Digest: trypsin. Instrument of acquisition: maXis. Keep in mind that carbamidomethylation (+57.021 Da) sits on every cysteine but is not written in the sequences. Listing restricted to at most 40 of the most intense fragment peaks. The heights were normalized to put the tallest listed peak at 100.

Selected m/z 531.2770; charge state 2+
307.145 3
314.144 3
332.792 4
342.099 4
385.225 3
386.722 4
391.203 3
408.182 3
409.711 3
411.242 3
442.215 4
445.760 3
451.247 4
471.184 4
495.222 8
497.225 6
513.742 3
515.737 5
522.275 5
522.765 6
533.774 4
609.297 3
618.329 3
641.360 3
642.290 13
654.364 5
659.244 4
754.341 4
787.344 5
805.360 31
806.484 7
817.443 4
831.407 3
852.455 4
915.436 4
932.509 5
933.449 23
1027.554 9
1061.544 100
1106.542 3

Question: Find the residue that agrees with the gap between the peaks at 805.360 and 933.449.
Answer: Spacing 128.089 -> lysine (K), residue mass 128.095.

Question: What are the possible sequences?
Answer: KKYFSTCK - 0.99

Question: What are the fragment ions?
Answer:
| m/z | ion |
|---|---|
| 307.145 | y2 |
| 495.222 | y4 |
| 642.290 | y5 |
| 805.360 | y6 |
| 933.449 | y7 |
| 654.364 | b5 |
| 915.436 | b7 |
| 787.344 | y6-H2O |
| 522.275 | precursor-H2O²⁺ |
| 522.765 | precursor-NH3²⁺ |
| 1061.544 | precursor |

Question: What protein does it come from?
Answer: Periostin (POSTN, Q15063), residues 54 to 61.

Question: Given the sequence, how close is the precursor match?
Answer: From the calculated m/z, 531.2761, an error of +1.8 ppm follows.